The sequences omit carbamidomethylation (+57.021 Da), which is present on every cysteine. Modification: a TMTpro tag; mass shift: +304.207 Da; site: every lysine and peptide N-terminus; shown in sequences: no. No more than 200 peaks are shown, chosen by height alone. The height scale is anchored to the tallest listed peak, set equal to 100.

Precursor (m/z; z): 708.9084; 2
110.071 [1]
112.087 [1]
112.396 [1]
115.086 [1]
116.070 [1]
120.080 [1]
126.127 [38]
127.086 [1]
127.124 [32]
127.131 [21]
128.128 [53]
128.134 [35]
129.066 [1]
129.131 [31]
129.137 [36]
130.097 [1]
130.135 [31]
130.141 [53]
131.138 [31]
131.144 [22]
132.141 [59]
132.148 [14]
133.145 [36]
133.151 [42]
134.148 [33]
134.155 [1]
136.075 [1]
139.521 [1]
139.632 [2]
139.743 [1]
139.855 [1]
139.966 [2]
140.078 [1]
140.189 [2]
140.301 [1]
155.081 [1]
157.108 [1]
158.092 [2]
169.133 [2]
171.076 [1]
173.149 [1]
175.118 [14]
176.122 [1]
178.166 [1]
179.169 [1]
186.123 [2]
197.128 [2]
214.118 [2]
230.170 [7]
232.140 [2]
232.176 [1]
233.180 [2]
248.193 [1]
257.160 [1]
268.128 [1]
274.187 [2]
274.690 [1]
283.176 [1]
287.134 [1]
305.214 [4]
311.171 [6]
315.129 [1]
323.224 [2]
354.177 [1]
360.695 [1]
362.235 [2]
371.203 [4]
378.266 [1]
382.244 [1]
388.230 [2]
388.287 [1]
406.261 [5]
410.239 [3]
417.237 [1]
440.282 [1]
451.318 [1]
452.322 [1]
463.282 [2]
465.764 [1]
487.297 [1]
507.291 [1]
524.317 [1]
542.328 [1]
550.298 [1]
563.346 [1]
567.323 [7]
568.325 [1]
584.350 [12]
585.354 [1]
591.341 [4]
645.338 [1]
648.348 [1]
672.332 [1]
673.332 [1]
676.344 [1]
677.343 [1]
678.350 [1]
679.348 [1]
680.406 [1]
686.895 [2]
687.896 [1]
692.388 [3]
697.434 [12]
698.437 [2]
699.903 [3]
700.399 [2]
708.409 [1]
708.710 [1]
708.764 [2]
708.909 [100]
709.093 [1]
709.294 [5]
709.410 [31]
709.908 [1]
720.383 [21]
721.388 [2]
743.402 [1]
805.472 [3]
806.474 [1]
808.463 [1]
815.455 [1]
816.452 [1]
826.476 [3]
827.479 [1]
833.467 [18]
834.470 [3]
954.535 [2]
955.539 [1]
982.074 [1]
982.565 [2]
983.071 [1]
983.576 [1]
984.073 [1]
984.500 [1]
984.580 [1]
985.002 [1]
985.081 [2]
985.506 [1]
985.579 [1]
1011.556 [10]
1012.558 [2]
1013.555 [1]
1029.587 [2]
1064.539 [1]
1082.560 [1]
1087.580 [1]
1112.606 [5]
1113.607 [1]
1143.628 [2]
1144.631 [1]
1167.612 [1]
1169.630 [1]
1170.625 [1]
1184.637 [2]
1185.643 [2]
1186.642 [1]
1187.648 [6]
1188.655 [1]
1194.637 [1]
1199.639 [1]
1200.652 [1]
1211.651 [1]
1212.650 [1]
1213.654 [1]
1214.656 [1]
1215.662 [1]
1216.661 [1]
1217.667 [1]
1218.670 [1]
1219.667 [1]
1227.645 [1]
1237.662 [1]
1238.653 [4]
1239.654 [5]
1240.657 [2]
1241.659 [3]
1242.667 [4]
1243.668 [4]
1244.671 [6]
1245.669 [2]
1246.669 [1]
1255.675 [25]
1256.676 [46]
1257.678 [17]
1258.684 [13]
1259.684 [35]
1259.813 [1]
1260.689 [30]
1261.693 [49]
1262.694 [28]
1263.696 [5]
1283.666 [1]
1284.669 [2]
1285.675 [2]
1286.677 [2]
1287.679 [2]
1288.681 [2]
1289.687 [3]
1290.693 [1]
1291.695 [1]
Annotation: 175.118 (y1 +R) | 274.187 (y2 +V) | 388.230 (y3 +N) | 487.297 (y4 +V) | 584.350 (y5 +P) | 697.434 (y6 +I) | 826.476 (y7 +E) | 954.535 (y8 +Q) | 1011.556 (y9 +G) | 406.261 (b1 +T) | 463.282 (b2 +G) | 591.341 (b3 +Q) | 720.383 (b4 +E) | 833.467 (b5 +I) | 1029.587 (b7 +PV) | 1143.628 (b8 +N) | 157.108 (y1-H2O) | 158.092 (y1-NH3) | 257.160 (y2-NH3) | 371.203 (y3-NH3) | 567.323 (y5-NH3) | 680.406 (y6-NH3) | 808.463 (y7-H2O) | 815.455 (b5-H2O) | 378.266 (a1) | 563.346 (a3) | 692.388 (a4) | 805.472 (a5) | 699.903 (precursor-H2O++) | 708.909 (precursor++) | 311.171 (int PVN) | 315.129 (int GQE) | 410.239 (int PVNV) | 112.087 (Imm-R-NH3) | 305.214 (tag ion) | 126.127 (reporter ion) | 127.124 (reporter ion) | 127.131 (reporter ion) | 128.128 (reporter ion) | 128.134 (reporter ion) | 129.131 (reporter ion) | 129.137 (reporter ion) | 130.135 (reporter ion) | 130.141 (reporter ion) | 131.138 (reporter ion) | 131.144 (reporter ion) | 132.141 (reporter ion) | 132.148 (reporter ion) | 133.145 (reporter ion) | 133.151 (reporter ion) | 134.148 (reporter ion) | 134.155 (reporter ion) | 176.122 (y1 isotope) | 568.325 (y5-NH3 isotope) | 585.354 (y5 isotope) | 698.437 (y6 isotope) | 700.399 (precursor-H2O++ isotope) | 709.410 (precursor++ isotope) | 709.908 (precursor++ 2nd isotope) | 721.388 (b4 isotope) | 806.474 (a5 isotope) | 816.452 (b5-H2O isotope) | 827.479 (y7 isotope) | 834.470 (b5 isotope) | 955.539 (y8 isotope) | 1012.558 (y9 isotope) | 1013.555 (y9 2nd isotope) | 1144.631 (b8 isotope)
Candidate: TGQEIPVNVR
Probability correct: 0.99
Mods: only the fixed ones | Molecular formula: C55[13C]7H106N16[15N]2O19 | Bond coverage: 9 of 9 | Protein match: Cytosolic non-specific dipeptidase (CNDP2, Q96KP4) | Species: Homo sapiens | Measured neutral mass: 1415.802 Da | Order not fixed by the main ion series: none

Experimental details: The biological source of the sample is Homo sapiens. The proteins were cleaved with trypsin. The mass spectrometer used was Orbitrap Exploris 480, with HCD as the fragmentation method.